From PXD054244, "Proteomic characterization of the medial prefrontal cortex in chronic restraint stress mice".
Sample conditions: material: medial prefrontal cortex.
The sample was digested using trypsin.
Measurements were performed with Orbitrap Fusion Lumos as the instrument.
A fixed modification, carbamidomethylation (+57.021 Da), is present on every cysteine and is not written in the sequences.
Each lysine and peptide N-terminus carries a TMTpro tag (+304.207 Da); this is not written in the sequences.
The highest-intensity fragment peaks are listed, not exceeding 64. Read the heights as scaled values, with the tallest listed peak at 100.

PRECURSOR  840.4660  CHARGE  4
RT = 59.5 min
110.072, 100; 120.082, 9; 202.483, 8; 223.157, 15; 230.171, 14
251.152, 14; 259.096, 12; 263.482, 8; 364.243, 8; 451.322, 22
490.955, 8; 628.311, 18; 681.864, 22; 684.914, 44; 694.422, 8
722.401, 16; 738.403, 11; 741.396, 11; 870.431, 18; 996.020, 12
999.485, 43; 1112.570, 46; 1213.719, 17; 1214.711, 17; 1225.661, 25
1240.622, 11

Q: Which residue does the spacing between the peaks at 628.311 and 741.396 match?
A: The gap comes to 113.085. The residue that fits is leucine or isoleucine (L/I), residue mass 113.084.

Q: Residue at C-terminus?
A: Residue: lysine (K).

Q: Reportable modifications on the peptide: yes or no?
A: The answer is no.

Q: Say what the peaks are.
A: 451.322 y1+ +K | 684.914 y6++ | 628.311 b2+ +CY | 741.396 b3+ +L | 870.431 b4+ +E | 999.485 b5+ +E | 1112.570 b6+ +L | 1225.661 b7+ +L | 681.864 b8++ +H | 738.403 b9++ +I | 996.020 b14++ | 223.157 internal LH-CO | 251.152 internal LH | 259.096 internal EE | 110.072 immonium H

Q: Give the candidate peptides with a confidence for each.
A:
1. CYLEELLHILTDADPEVCKK (very strong, 99%)

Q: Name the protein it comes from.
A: NCK-interacting protein with SH3 domain (Nckipsd, Q9ESJ4), residues 404 to 423.

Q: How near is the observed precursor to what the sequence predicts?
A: Calculated m/z: 840.4606; error: +6.4 ppm.

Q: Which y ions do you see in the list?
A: y1 and y6.